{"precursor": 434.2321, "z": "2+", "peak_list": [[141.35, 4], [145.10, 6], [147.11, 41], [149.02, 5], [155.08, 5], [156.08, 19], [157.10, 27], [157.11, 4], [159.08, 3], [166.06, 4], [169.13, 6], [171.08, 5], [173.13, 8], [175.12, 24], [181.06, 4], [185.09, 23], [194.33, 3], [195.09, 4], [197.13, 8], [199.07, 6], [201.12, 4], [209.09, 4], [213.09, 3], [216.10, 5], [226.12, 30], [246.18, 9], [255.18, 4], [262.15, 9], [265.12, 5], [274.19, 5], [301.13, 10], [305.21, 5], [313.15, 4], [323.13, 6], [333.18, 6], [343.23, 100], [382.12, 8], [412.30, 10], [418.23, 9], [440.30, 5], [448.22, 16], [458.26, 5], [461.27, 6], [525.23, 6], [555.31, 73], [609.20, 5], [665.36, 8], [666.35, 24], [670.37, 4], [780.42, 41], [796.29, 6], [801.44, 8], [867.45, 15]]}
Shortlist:
#1 SPQPDPVK [firm, 99%]
Calculated monoisotopic mass: 866.4498 Da; Mass error: -0.2 ppm; Intensity explained: 63%; Bond coverage: 7 of 7; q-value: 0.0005; Organism: Homo sapiens; Stretches of unproven order: none
Ion assignments: 343.23 -> y3, 555.31 -> y5, 780.42 -> y7, 147.11 -> y1, 226.12 -> PQ internal, 157.10 -> a2, 666.35 -> y6-NH3, 185.09 -> b2, 867.45 -> prec, 246.18 -> y2, 665.36 -> y6-H2O, 197.13 -> PV internal, 169.13 -> PV-CO internal, 333.18 -> y6-H2O²⁺, 458.26 -> y4, 313.15 -> b3, 213.09 -> PD internal

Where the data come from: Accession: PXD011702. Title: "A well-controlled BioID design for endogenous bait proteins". Species sampled: Homo sapiens. Sample conditions: strain: HCT116; material: cells; treatment: doxorubicin and biotin; dose: doxorubicin 1 µM; biotin 50 µM; time: 24 h; medium: McCoy's 5A with dialyzed FBS; extract: streptavidin enrichment of biotinylated proteins. The proteins underwent trypsin digestion. The mass spectrometer used for acquisition was Q Exactive. The software merged each recognised isotope cluster into one peak at charge 1.